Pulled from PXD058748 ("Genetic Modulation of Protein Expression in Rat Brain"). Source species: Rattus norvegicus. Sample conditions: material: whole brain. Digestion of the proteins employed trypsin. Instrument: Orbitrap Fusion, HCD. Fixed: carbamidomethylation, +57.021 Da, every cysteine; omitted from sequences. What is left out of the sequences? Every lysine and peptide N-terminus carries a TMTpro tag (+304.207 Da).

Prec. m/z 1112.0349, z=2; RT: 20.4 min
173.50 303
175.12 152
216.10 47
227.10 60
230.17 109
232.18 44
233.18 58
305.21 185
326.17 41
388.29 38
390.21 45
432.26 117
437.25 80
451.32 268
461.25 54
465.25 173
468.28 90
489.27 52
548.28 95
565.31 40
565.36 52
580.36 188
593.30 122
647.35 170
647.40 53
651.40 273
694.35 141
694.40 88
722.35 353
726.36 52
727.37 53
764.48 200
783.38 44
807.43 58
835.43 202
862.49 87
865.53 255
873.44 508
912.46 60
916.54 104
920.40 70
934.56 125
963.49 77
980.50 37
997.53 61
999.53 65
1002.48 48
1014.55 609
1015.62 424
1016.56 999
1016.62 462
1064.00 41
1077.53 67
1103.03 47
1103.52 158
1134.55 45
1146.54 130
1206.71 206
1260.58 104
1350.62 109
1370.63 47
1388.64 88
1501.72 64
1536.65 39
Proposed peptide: CQEIQNGSEPEVSASQR (99%)
Chemical formula: C83[13C]7H148N26[15N]2O35S | Calculated mass: 2222.0558 Da | Mass error: -0.3 ppm | Bonds covered: 14 of 16 | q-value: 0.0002 | Source protein: Protein SGT1 homolog (Sugt1, B0BN85) | Protein positions: 122-138 | Stretches of unproven order: P10-E11, S15-Q16
Fragment assignments:
- 175.12: y1
- 305.21: tag ion
- 326.17: int(PEV)
- 390.21: y3
- 437.25: a1
- 461.25: y4
- 465.25: b1
- 548.28: y5
- 565.31: a2
- 593.30: b2
- 647.35: y6
- 694.35: a3
- 722.35: b3
- 807.43: a4
- 835.43: b4
- 873.44: y8
- 963.49: b5
- 1002.48: y9
- 1077.53: b6
- 1103.03: prec-H2O++
- 1103.52: prec-NH3++
- 1134.55: b7
- 1146.54: y11
- 1260.58: y12
- 1350.62: b9
- 1370.63: y13-H2O
- 1388.64: y13
- 1501.72: y14